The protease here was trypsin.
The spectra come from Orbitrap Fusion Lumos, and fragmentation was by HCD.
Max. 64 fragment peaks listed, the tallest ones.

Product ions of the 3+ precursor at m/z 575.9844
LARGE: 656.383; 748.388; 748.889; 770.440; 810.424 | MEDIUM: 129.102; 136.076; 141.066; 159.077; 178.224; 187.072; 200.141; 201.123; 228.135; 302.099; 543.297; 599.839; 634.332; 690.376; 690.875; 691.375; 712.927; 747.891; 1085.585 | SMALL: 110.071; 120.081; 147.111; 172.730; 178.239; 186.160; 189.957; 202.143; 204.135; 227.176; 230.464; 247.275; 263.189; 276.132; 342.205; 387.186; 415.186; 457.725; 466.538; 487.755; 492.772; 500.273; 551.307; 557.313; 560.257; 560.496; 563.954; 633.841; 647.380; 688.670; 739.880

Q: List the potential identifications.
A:
- GEDILITGGRHPYLGK (99%)

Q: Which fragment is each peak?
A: 110.071 immonium H, 129.102 y1-H2O, 136.076 immonium Y, 147.111 y1, 159.077 a2, 187.072 b2, 204.135 y2, 302.099 b3, 342.205 internal DIL, 387.186 a4, 415.186 b4, 492.772 y9++, 543.297 y10++, 599.839 y11++, 647.380 y12-H2O++, 656.383 y12++, 712.927 y13++, 770.440 y14++, 1085.585 y10